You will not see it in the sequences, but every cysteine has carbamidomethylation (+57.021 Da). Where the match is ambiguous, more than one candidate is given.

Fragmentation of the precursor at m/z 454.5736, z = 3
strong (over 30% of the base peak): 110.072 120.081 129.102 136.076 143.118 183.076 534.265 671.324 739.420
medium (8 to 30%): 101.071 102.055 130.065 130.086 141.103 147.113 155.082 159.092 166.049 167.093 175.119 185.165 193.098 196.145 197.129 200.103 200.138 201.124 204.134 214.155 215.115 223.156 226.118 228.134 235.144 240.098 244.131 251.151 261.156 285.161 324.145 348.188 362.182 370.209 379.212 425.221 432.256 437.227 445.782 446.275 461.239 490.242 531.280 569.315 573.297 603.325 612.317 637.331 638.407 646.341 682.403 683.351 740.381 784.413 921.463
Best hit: AQQLHLHWSNK (high, 99%)
Error: -0.8 ppm
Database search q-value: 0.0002
Protein match: Carbonic anhydrase 4 (CA4, A0A3Q2I8M1)
Protein's organism: Equus caballus
Ions assigned: 129.102 is y(1)-H2O, 110.072 is immonium H, 534.265 is y(4), 183.076 is b(2)-NH3, 671.324 is y(5), 147.113 is y(1), 200.103 is b(2), 573.297 is y(9)-NH3^2, 461.239 is y(7)^2, 130.086 is y(1)-NH3, 159.092 is immonium W, 348.188 is y(3), 261.156 is y(2), 784.413 is y(6), 370.209 is internal QQL, 637.331 is y(10)-NH3^2, 101.071 is immonium Q, 921.463 is y(7), 437.227 is internal LHW, 244.131 is y(2)-NH3, 379.212 is internal QLH

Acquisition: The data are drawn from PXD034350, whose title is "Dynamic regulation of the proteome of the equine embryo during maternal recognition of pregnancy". Taxon: Equus caballus. Conditions of this sample: material: embryo (conceptus). Proteins were proteolysed with trypsin. Acquisition details: instrument Q Exactive HF, fragmentation HCD.